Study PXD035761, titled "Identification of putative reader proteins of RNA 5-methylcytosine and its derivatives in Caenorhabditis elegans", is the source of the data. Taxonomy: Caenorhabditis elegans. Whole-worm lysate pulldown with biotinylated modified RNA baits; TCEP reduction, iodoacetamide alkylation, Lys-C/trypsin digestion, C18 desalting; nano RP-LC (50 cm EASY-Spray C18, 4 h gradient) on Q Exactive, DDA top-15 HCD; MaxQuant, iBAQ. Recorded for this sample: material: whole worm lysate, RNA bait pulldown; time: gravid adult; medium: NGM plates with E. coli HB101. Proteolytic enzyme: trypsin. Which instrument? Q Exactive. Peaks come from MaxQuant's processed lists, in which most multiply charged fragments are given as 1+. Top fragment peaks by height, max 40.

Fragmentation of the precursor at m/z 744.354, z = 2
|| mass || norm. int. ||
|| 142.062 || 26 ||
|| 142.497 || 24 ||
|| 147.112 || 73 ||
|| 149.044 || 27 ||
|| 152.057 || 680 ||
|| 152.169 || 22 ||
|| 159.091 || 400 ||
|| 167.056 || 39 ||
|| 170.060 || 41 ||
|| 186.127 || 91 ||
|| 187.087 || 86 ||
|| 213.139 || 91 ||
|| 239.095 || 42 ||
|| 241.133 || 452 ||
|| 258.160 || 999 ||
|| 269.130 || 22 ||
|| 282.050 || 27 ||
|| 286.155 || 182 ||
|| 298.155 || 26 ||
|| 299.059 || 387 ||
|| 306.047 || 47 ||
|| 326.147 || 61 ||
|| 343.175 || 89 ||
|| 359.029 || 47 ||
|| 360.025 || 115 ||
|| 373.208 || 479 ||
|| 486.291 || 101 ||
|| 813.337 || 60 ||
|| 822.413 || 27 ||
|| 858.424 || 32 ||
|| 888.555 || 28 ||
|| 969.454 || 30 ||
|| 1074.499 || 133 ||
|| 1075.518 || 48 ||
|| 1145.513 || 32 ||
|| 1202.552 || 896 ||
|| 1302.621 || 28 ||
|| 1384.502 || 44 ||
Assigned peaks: 147.112 y1 +K; 373.208 y3 +PE; 486.291 y4 +L; 858.424 y7 +NEE; 1074.499 y9 +SE; 1202.552 y11 +GA; 286.155 b2 +WV; 343.175 b3 +G; 969.454 y8-H2O; 258.160 a2; 159.091 imm W
Assignment: WVGASENEELPEK (99%)
PTMs: none
Molecular formula: C65H98N16O24
Share of listed intensity explained: 57%
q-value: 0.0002
Stretches of unproven order: W1-V2, S5-E6, N7-E9, P11-E12